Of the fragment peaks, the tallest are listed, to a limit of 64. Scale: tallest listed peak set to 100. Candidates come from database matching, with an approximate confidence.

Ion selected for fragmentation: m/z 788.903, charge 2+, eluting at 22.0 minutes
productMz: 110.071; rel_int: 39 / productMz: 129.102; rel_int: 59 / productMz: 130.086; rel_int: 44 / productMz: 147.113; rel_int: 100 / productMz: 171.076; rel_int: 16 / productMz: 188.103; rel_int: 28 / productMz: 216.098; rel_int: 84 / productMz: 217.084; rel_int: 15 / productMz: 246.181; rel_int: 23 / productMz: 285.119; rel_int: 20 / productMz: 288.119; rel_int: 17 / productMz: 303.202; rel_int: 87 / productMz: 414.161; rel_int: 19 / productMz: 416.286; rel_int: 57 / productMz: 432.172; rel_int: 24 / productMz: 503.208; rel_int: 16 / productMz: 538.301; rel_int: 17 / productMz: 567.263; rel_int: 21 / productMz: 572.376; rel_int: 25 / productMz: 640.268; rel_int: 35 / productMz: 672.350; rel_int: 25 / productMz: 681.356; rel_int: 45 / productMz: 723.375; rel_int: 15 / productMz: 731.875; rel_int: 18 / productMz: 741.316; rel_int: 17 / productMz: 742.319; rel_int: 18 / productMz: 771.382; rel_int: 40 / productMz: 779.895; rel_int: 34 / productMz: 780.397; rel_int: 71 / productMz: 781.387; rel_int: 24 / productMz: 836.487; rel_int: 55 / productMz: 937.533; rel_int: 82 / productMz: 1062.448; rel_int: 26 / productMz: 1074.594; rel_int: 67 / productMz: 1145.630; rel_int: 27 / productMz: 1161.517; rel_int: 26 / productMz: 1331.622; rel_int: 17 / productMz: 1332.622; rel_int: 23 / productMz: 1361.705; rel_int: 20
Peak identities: 147.113 = y1 +K, 246.181 = y2 +V, 303.202 = y3 +G, 416.286 = y4 +I, 572.376 = y6 +GV, 836.487 = y8 +TY, 937.533 = y9 +T, 1074.594 = y10 +H, 1145.630 = y11 +A, 1361.705 = y13 +SE, 681.356 = y13^2, 731.875 = y14^2 +T, 216.098 = b2 +NT, 432.172 = b4 +SE, 503.208 = b5 +A, 640.268 = b6 +H, 741.316 = b7 +T, 1062.448 = b10 +TYG, 1161.517 = b11 +V, 1331.622 = b13 +IG, 129.102 = y1-18, 130.086 = y1-17, 672.350 = y13-18^2, 285.119 = b3-18, 414.161 = b4-18, 188.103 = a2, 779.895 = p-18^2, 217.084 = internal SE, 288.119 = internal SEA, 110.071 = immonium H, 1332.622 = b13 13C
Candidate sequences:
1. NTSEAHTTYGVIGVK [0.99]
Modifications: none
Elemental formula: C68H109N19O24
Cleavages seen: 12 of 14
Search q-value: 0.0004
Protein: Small ribosomal subunit protein uS3 (rpsC, P0A7V5)
Position in protein: 185-199
Neutral mass: 1575.791 Da
Order not fixed by the main ion series: S3-E4, T8-Y9

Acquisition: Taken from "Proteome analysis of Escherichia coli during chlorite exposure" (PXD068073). Sample source (organism): Escherichia coli. The protease here was trypsin. Run on Orbitrap Astral.